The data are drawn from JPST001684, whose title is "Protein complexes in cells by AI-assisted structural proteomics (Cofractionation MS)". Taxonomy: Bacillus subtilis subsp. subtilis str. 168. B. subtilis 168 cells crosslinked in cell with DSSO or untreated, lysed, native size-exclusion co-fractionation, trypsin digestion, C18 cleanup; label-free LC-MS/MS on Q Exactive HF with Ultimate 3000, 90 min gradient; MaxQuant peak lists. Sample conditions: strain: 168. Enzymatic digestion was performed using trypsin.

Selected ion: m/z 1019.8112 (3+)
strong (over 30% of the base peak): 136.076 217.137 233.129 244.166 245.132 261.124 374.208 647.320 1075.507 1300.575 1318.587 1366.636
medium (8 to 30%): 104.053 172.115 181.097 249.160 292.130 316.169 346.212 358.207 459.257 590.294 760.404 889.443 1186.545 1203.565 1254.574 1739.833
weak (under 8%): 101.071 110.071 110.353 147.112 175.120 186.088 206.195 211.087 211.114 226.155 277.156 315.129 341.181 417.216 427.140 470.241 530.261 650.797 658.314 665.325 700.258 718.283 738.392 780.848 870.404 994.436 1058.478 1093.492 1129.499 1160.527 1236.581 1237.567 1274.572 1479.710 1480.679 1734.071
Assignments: 147.112 y1 +K, 244.166 y2 +P, 358.207 y3 +N, 459.257 y4 +T, 590.294 y5 +M, 647.320 y6 +G, 760.404 y7 +L, 889.443 y8 +E, 1075.507 y10 +GE, 1203.565 y11 +Q, 1366.636 y12 +Y, 1479.710 y13 +I, 1739.833 y15 +PY, 245.132 b2 +ML, 316.169 b3 +A, 417.216 b4 +T, 738.392 b7 +AIH, 1160.527 b10 +M[+15.9949]M[+15.9949]Q, 1318.587 b12 +GT, 226.155 y2-H2O, 341.181 y3-NH3, 1058.478 y10-NH3, 1186.545 y11-NH3, 470.241 b5-H2O, 1300.575 b12-H2O, 650.797 b12-H2O++, 780.848 b14-H2O++, 217.137 a2, 186.088 QG internal, 233.129 PY-CO internal, 249.160 YI-CO internal, 261.124 PY internal, 277.156 YI internal, 292.130 YQ internal, 315.129 QGE internal, 374.208 PYI internal, 665.325 PYIYQ internal, 101.071 immonium Q, 104.053 immonium M, 110.071 immonium H, 136.076 immonium Y
Ranked matches: {"MLATAIHM[+15.9949]M[+15.9949]QGTPYIYQGEELGMTNPK": "very high, 99%"}
Molecular formula: C132H209N33O42S4 | Monoisotopic mass: 3056.4116 Da | Error: +0.1 ppm | Matched intensity: 89% | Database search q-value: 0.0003 | Source protein: Trehalose-6-phosphate hydrolase (treA, P39795) | Location: 350-376